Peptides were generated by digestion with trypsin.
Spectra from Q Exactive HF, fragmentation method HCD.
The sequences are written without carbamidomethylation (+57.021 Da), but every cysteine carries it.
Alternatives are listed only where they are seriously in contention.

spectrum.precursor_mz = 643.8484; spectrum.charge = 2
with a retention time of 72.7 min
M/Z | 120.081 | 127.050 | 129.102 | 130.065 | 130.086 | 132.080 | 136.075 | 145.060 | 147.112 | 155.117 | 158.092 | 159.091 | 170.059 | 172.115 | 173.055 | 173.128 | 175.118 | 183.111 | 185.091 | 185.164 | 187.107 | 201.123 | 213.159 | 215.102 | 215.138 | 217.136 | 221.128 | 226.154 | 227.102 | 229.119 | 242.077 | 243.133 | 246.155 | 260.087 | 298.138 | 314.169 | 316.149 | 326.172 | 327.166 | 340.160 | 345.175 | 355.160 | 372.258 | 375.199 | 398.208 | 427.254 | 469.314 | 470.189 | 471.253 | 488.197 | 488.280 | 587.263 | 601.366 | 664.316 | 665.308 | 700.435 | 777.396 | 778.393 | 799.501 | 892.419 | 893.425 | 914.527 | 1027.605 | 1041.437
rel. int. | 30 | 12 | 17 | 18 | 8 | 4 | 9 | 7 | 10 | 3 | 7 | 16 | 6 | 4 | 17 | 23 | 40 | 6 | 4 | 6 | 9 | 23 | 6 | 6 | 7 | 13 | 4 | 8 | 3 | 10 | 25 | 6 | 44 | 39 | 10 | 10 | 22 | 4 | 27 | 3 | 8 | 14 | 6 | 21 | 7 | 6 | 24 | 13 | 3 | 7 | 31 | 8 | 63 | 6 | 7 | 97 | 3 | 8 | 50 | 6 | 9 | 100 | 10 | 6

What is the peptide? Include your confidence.
GDSLDVVLLEAR
ID confidence: almost certain, 99%

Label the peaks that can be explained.
a2 145.06
y1-NH3 158.09
b2 173.06
internal-SL-CO 173.13
y1 175.12
internal-SL-H2O 183.11
internal-VL-CO 185.16
internal-DV-CO 187.11
internal-SL 201.12
internal-VL 213.16
internal-DV 215.10
internal-LE-CO 215.14
internal-LD 229.12
b3-H2O 242.08
internal-LE 243.13
y2 246.16
b3 260.09
internal-DSL-H2O 298.14
internal-DVV 314.17
internal-DSL 316.15
b4-H2O 355.16
y3 375.20
internal-LDVV 427.25
b5-H2O 470.19
y4-NH3 471.25
b5 488.20
y4 488.28
b6 587.26
y5 601.37
y6 700.44
y7 799.50
y8 914.53
y9 1027.61